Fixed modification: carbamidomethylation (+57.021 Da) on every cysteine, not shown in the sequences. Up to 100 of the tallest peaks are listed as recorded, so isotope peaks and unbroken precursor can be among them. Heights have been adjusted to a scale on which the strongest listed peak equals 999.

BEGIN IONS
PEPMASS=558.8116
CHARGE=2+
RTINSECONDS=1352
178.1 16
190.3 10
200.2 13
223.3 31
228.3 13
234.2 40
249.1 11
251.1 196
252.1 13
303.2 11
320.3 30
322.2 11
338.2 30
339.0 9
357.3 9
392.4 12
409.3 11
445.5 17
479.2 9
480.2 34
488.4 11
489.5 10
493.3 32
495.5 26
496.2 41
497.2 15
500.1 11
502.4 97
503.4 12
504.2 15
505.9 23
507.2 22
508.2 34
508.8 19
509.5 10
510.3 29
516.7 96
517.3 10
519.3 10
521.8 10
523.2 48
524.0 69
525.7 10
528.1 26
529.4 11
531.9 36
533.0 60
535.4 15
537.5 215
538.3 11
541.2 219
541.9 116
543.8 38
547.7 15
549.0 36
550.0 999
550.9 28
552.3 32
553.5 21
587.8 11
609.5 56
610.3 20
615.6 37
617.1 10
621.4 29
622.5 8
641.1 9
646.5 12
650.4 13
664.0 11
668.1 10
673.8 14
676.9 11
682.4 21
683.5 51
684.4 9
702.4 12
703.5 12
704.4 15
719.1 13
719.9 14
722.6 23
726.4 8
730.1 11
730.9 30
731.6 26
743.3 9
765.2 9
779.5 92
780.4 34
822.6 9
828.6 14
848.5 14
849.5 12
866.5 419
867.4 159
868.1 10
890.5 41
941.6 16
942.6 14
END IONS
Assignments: parent-H2O 2+ 550.0, y8 866.5, b2 251.1, y8 M+1 867.4, y9 2+ 502.4, y7 779.5, y5 609.5, y4 496.2, y7 M+1 780.4, b5 508.2, a2 223.3, b3 338.2, b3-H2O 320.3, b6 621.4, y6 722.6, y5 M+1 610.3, y4 M+1 497.2, b6 M+1 622.5
Best candidate: LHSGILSYAR, very high
Chemical formula: C50H81N15O14 | Monoisotopic mass: 1115.6087 Da | Share of listed intensity explained: 52% | Bond coverage: 6 of 9 | Protein match: Serine--tRNA ligase (serS, A0AAC9QUM4) | Residues: 177-186 | Taxon: Eubacterium limosum | Order not fixed by the main ion series: S7-R10

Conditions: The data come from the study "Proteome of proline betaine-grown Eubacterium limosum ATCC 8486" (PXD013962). The sample originates from Eubacterium limosum. Sample conditions: strain: ATCC 8486; material: cells; medium: defined medium with 50 mM proline betaine; treatment: growth substrate proline betaine. Digestion: trypsin. The mass spectrometer was Orbitrap Fusion. Fragment masses are of low resolution, good to about 0.5 m/z.